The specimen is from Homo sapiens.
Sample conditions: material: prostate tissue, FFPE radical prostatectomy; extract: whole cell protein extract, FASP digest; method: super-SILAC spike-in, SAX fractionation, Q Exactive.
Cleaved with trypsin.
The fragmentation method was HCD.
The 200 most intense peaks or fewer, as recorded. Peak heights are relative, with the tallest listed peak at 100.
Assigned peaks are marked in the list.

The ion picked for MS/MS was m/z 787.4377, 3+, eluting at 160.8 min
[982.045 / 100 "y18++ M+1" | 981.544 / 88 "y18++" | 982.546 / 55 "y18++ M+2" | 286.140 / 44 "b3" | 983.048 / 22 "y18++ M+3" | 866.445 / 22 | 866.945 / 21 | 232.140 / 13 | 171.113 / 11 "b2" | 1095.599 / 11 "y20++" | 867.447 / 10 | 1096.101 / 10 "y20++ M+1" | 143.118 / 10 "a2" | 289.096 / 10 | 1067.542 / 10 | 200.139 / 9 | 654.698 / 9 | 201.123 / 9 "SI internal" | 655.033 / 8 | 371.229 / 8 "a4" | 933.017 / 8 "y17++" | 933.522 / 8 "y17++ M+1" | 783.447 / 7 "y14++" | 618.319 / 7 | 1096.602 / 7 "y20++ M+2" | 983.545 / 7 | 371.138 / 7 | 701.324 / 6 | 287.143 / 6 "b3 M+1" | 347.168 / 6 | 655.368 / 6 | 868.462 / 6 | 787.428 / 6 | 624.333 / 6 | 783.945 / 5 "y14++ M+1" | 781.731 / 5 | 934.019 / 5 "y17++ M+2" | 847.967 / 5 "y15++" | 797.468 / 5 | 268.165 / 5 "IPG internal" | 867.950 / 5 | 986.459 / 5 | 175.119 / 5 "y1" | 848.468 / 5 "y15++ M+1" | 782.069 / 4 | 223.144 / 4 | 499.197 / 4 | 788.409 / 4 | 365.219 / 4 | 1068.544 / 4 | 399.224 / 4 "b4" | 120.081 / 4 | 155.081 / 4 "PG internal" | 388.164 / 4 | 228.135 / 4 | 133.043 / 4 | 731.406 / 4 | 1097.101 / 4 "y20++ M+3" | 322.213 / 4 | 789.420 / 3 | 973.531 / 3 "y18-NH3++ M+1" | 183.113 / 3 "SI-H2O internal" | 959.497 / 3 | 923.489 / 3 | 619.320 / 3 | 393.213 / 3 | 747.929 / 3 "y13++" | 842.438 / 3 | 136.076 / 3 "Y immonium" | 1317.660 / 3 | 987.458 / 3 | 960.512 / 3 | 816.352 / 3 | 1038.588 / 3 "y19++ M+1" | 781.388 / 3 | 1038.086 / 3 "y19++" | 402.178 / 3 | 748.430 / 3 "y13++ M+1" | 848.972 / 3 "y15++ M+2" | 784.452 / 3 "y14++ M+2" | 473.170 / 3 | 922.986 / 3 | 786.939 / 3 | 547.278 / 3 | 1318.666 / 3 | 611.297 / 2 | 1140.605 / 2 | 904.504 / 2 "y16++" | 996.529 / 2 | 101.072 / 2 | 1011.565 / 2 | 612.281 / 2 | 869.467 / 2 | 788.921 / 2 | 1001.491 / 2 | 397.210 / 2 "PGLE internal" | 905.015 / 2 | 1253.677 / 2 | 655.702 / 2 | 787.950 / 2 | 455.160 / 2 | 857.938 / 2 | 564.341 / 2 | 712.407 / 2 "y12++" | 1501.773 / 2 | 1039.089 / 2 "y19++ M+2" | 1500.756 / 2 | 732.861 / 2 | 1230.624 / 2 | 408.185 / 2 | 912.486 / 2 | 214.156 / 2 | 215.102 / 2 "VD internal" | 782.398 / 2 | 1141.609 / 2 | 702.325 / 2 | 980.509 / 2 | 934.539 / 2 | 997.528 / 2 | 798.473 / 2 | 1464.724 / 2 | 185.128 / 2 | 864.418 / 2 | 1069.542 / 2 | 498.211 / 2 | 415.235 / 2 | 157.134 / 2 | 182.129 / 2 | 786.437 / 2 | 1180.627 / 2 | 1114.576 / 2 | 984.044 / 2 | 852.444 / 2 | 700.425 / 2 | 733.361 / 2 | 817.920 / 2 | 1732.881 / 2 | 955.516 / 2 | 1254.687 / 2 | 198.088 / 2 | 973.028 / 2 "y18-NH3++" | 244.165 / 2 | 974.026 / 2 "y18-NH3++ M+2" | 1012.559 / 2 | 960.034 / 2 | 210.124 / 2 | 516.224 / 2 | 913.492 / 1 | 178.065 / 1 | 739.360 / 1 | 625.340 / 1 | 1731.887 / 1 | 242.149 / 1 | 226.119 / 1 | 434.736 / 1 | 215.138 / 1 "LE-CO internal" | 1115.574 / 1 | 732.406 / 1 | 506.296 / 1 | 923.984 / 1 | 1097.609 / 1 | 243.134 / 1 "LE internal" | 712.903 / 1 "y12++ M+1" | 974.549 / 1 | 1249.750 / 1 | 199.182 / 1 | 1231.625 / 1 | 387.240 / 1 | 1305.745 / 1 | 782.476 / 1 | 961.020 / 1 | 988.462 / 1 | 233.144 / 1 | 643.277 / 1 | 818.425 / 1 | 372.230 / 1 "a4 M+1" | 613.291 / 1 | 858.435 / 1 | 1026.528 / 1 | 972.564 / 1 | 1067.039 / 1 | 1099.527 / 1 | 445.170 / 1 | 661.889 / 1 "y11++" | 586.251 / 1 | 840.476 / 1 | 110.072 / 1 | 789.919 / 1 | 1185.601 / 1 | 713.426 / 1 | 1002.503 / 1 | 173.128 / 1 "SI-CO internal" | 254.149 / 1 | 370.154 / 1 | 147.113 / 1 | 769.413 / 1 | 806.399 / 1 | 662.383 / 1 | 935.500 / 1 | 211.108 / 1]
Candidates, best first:
#1 AVDIPGLEAATPYRVSIYGVIR (90%)
PTMs: none; Chemical formula: C108H174N28O31; Monoisotopic mass: 2359.2900 Da; Precursor error: +0.5 ppm; Bonds covered: 11 of 21; Source protein: Tenascin (TNC, P24821); Residues: 1401-1422; Organism: Homo sapiens; Neutral mass: 2359.291 Da; Order not shown by the fragments: A1-V2, P12-I21